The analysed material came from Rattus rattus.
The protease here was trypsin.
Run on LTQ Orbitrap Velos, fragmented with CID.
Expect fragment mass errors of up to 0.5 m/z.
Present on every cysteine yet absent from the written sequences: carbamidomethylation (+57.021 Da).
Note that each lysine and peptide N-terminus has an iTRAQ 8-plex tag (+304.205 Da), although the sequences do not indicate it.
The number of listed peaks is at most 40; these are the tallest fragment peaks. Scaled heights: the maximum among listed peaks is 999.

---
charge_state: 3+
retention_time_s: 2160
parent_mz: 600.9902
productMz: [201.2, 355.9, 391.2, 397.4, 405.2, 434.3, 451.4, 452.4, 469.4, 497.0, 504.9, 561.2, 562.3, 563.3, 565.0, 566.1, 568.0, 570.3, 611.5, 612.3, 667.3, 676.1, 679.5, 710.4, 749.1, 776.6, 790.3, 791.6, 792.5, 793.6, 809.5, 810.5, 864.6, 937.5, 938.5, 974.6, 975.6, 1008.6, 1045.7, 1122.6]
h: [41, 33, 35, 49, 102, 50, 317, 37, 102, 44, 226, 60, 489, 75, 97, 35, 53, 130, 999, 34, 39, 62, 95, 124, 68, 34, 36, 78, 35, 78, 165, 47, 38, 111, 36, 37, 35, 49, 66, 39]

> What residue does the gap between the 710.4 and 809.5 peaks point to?
A residue mass of 99.1, that of valine (V), matches the observed gap of 99.1.

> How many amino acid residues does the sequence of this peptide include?
10 residues in total.

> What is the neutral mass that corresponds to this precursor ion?
Subtract 1.00728 from the m/z and multiply the result by 3: 1799.949 Da.

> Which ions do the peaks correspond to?
b_8²⁺ at 611.5 | b_7²⁺ at 562.3 | y_1 at 451.4 | b_6²⁺ at 504.9 | b_4 at 809.5 | b_3 at 710.4 | b_5 at 937.5 | b_4²⁺ at 405.2 | b_5²⁺ at 469.4 | y_3 at 679.5 | y_4 at 793.6 | b_6 at 1008.6 | y_4²⁺ at 397.4 | b_4+i at 810.5 | y_6²⁺ at 497.0 | b_7 at 1122.6 | y_5 at 864.6 | y_1+i at 452.4 | y_6-H2O at 974.6 | b_5+i at 938.5 | y_4-NH3 at 776.6

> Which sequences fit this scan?
EM[Oxidation]EVQANVEK
Probability: 0.99
Runners-up: none close

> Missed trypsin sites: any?
Zero missed sites.

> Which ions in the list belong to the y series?
y1, y3, y4, y5 and y6.